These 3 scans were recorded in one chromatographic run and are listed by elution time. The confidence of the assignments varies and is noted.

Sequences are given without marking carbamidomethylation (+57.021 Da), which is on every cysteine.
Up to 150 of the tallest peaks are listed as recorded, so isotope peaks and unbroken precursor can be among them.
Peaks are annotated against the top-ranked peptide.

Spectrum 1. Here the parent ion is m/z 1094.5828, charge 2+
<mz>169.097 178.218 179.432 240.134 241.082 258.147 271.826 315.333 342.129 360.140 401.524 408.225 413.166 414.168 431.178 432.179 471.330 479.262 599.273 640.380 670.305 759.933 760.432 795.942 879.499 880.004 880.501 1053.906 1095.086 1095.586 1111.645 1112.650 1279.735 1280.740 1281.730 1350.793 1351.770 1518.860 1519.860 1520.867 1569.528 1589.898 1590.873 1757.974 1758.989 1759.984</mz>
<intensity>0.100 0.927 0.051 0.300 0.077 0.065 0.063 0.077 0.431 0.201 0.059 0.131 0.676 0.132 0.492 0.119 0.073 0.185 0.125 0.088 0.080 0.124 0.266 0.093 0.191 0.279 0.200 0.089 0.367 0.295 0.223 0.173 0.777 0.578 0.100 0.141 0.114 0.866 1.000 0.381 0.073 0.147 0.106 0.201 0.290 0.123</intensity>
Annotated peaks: 471.330 = y4+; 1111.645 = y9+; 1279.735 = y11+ +PA; 640.380 = y11++; 1518.860 = y14+ +PAA; 759.933 = y14++; 1589.898 = y15+ +A; 1757.974 = y17+ +PA; 879.499 = y17++; 360.140 = b3+ +(+42.01)-SET; 431.178 = b4+ +A; 599.273 = b6+ +PA; 670.305 = b7+ +A; 241.082 = b2-H2O+; 342.129 = b3-H2O+; 413.166 = b4-H2O+; 169.097 = int AP; 240.134 = int APA; 408.225 = int PAAPA; 479.262 = int PAAPAA; 414.168 = b4-H2O+ M+1; 432.179 = b4+ M+1; 880.004 = y17++ M+1; 880.501 = y17++ M+2; 1112.650 = y9+ M+1; 1280.740 = y11+ M+1; 1519.860 = y14+ M+1; 1520.867 = y14+ M+2; 1758.989 = y17+ M+1; 1759.984 = y17+ M+2
ID: (+42.01)-SETAPAAPAAPAPAEK(+114.04)TPVKK, 0.85
Modified residues: acetylation on the N-terminus and a diglycine remnant of ubiquitin on K16 | Formula: C96H158N26O32 | Theoretical neutral mass: 2187.1535 Da | From protein: Histone H1.4 (H1-4, P10412)

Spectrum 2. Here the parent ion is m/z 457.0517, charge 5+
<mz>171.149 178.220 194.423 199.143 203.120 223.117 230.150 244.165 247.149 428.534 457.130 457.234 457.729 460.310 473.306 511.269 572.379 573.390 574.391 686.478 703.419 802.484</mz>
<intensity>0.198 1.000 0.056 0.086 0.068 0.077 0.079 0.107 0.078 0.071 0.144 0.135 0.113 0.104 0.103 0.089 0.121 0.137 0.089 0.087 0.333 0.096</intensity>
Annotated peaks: 244.165 = y2+ +PK; 473.306 = y4+ +TK; 572.379 = y5+ +V; 703.419 = y6+ +M; 802.484 = y7+ +V
ID: EYK(+114.04)IDEKNFVVVMVTKPK, 0.45 / EYKIDEK(+114.04)NFVVVMVTKPK, 0.45
From protein: UV excision repair protein RAD23 homolog B (RAD23B, P54727)

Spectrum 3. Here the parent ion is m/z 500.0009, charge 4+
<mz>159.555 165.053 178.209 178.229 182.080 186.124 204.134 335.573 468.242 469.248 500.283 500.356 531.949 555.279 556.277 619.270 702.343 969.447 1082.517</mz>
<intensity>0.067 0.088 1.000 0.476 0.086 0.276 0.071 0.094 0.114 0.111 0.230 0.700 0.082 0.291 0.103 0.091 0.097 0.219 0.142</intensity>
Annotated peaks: 204.134 = y2+ +GK; 468.242 = y4+ +TY; 555.279 = y5+ +S; 702.343 = y6+ +F; 186.124 = a2+; 556.277 = y5+ M+1
ID: NVTK(+114.04)DHIMEIFSTYGK, 0.90
Modified residues: a diglycine remnant of ubiquitin on K4 | Formula: C88H137N23O28S | Theoretical neutral mass: 1995.9724 Da | From protein: RNA-binding protein with serine-rich domain 1 (RNPS1, Q15287)

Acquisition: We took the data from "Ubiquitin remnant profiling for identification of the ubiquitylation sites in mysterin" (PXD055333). The sample under study is from Homo sapiens. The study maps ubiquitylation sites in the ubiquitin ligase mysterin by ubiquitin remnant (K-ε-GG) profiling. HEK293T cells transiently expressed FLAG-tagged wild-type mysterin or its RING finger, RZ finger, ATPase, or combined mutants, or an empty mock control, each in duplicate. The sample: strain: HEK293T; material: cells; genotype: mysterin ATPase mutant (K2426A/K2775A) overexpression; extract: K-ε-GG ubiquitin remnant peptide enrichment. Digestion enzyme: trypsin. The instrument was Orbitrap Fusion Lumos, and the fragmentation method was HCD.